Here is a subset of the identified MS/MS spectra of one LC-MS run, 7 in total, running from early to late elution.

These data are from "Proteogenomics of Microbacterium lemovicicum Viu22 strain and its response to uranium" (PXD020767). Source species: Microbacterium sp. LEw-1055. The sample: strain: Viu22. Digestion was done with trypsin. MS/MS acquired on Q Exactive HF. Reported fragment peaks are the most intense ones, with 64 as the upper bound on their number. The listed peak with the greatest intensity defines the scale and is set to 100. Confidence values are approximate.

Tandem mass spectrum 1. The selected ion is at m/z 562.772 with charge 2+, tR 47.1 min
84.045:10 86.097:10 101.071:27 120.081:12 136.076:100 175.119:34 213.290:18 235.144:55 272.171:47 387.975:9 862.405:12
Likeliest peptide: YVQAFDEPR
Confidence: highly likely, 90%
Other contenders: none found
Cleavages seen: 3 of 8
Assigned peaks: imm. E-H2O at 84.045 | imm. Q at 101.071 | imm. F at 120.081 | imm. Y at 136.076 | y1 at 175.119 | a2 at 235.144 | y2 at 272.171 | y7 at 862.405

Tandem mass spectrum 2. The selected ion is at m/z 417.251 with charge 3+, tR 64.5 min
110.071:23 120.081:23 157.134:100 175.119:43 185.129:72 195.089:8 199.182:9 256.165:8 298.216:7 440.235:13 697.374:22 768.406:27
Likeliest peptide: ALALIAASVAGHR
Confidence: highly likely, 95%
Other contenders: none found
Cleavages seen: 6 of 12
Assigned peaks: imm. H at 110.071 | a2 at 157.134 | y1 at 175.119 | b2 at 185.129 | internal-GH at 195.089 | b3 at 256.165 | y4 at 440.235 | y7 at 697.374 | y8 at 768.406

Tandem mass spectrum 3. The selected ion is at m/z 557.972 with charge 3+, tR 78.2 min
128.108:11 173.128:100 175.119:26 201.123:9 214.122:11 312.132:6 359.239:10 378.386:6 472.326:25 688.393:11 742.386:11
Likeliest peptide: SLGDRVNLETDILAR
Confidence: highly likely, 90%
Other contenders: none found
Cleavages seen: 6 of 14
Assigned peaks: a2 at 173.128 | y1 at 175.119 | b2 at 201.123 | y3 at 359.239 | y4 at 472.326 | y6 at 688.393 | b7 at 742.386

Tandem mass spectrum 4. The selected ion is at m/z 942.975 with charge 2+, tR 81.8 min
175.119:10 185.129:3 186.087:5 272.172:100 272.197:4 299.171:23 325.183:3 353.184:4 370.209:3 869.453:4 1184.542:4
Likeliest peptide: IGQIAAFEADGSLQPDPR
Confidence: highly likely, 90%
Other contenders: none found
Cleavages seen: 5 of 17
Assigned peaks: y1 at 175.119 | internal-IA at 185.129 | internal-GQ at 186.087 | y2 at 272.172 | b3 at 299.171 | internal-GQIA at 370.209 | y8 at 869.453 | y11 at 1184.542

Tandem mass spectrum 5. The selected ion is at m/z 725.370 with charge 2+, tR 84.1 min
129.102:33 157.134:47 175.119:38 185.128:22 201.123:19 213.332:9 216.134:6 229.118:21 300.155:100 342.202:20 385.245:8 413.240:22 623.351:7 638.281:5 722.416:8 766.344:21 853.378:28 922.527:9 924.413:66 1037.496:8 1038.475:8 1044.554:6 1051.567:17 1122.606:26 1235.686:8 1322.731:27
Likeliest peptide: AIDLIASGAFSGGDR
Confidence: almost certain, 99%
Other contenders: none found
Cleavages seen: 8 of 14
Assigned peaks: a2 at 157.134 | y1 at 175.119 | b2 at 185.128 | internal-ID-CO at 201.123 | internal-ID at 229.118 | b3 at 300.155 | internal-IDL at 342.202 | a4 at 385.245 | b4 at 413.240 | y6 at 638.281 | y8 at 766.344 | y9 at 853.378 | y10 at 924.413 | y11 at 1037.496
Further peaks fit a co-eluting peptide: KSIAESIVYTALR [z=2] - b2 at 216.134 | y5 at 623.351 | y6 at 722.416 | y10 at 1122.606 | y12 at 1322.731

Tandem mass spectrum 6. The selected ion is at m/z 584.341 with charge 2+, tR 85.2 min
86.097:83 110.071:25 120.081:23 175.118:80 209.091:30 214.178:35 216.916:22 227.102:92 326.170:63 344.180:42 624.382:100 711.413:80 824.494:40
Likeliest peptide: [Acetyl]-TTVLSPAPALR
Confidence: highly likely, 90%
Other contenders: none found
Cleavages seen: 4 of 10
Assigned peaks: imm. L/I at 86.097 | y1 at 175.118 | b2-H2O at 227.102 | b3-H2O at 326.170 | b3 at 344.180 | y6 at 624.382 | y7 at 711.413 | y8 at 824.494

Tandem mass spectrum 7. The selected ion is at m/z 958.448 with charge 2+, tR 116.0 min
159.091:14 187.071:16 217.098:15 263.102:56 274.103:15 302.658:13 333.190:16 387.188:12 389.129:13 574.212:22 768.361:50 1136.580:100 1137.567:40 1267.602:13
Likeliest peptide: FDASDLMPATVGSGSFWK
Confidence: highly likely, 90%
Other contenders: none found
Cleavages seen: 5 of 17
Assigned peaks: imm. W at 159.091 | internal-DA at 187.071 | b2 at 263.102 | internal-DAS at 274.103 | y2 at 333.190 | internal-ASDL at 387.188 | internal-DASD at 389.129 | y7 at 768.361 | y11 at 1136.580 | y12 at 1267.602